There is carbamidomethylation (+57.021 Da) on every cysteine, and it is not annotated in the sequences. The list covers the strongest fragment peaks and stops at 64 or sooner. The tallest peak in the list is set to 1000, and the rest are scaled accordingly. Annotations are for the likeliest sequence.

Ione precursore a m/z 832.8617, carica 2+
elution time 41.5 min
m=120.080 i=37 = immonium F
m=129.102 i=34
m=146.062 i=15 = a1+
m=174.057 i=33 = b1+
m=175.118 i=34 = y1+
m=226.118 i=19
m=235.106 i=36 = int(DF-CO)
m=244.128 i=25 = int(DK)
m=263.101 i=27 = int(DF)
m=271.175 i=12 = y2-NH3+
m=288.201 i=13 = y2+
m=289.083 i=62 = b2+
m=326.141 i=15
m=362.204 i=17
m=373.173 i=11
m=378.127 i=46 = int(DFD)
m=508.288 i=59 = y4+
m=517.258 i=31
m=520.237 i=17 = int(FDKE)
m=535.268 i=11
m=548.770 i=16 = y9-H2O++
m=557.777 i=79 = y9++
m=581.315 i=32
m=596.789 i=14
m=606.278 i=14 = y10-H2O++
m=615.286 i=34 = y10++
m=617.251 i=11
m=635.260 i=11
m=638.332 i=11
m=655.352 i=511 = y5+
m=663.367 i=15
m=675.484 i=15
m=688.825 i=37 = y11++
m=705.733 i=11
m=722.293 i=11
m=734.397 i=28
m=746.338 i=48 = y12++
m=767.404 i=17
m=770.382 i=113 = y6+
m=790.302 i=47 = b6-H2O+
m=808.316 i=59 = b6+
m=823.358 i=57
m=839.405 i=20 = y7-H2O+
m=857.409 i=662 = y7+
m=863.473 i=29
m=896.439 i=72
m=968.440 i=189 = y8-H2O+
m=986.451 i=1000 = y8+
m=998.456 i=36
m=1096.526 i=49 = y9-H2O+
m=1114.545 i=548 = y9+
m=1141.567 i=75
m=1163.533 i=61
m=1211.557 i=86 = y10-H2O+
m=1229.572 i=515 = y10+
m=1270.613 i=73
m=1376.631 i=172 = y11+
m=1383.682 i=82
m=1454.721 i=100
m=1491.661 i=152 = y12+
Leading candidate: (ac)-MDFDKESDFGYIR - 0.99
Modifications: acetylation on the N-terminus
Chemical formula: C74H105N17O25S
Calculated monoisotopic mass: 1663.7188 Da
Error: -6.0 ppm
Intensity explained: 84%
Backbone bonds with an ion: 11 of 12
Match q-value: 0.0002
Protein: H(+)-transporting two-sector ATPase (PPAR00522_LOCUS7494, A0A6U0VAK8)
Residues: 1-13
Order taken from the database: G10-Y11

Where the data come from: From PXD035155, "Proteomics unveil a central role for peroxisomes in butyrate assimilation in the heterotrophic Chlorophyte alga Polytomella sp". Species sampled: Polytomella sp. SAG 198.80. Sample conditions: strain: SAG 198.80; material: cells; medium: HAP medium with acetate (1 gC/L); time: exponential growth phase. The protein sample was treated with trypsin for digestion. Which instrument? Q Exactive HF.